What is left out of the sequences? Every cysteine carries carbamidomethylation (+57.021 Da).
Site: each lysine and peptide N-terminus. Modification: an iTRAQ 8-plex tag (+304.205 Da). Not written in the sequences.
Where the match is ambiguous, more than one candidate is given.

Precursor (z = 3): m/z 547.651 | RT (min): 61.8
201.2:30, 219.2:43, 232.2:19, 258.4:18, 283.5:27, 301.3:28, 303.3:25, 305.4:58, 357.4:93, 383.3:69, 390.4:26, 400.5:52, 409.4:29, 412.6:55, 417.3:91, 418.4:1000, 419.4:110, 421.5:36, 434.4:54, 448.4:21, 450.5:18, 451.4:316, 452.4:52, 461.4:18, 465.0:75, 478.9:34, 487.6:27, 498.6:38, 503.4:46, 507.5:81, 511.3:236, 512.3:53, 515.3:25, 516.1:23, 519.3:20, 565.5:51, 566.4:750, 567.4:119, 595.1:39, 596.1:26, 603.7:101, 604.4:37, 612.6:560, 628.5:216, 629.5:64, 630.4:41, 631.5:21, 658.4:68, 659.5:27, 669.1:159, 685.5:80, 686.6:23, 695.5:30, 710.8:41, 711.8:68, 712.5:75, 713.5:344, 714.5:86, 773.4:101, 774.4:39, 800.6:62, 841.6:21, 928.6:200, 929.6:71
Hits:
1. LPIGDQFDK	0.99
Molecular formula: C61[13C]14H121N17[15N]2O21; Theoretical neutral mass: 1639.9395 Da; Bonds covered: 8 of 8; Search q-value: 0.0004; Order not shown by the fragments: none
Annotation: 357.4 y3^2, 390.4 a1, 418.4 b1, 419.4 b1+i, 434.4 y1-NH3, 451.4 y1, 452.4 y1+i, 465.0 b6^2, 478.9 y5^2, 507.5 y6^2, 515.3 b2, 566.4 y2, 567.4 y2+i, 612.6 y8^2, 628.5 b3, 629.5 b3+i, 685.5 b4, 686.6 b4+i, 695.5 y3-H2O, 713.5 y3, 714.5 y3+i, 800.6 b5, 841.6 y4, 928.6 b6, 929.6 b6+i

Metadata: Sample source (organism): Rattus rattus. Recorded for this sample: material: INS-1E insulinoma cells; strain: INS-1E. Digested with trypsin. Fragmentation by CID; spectra measured on LTQ Orbitrap Velos. The fragment scans are low resolution (about ±0.5 m/z).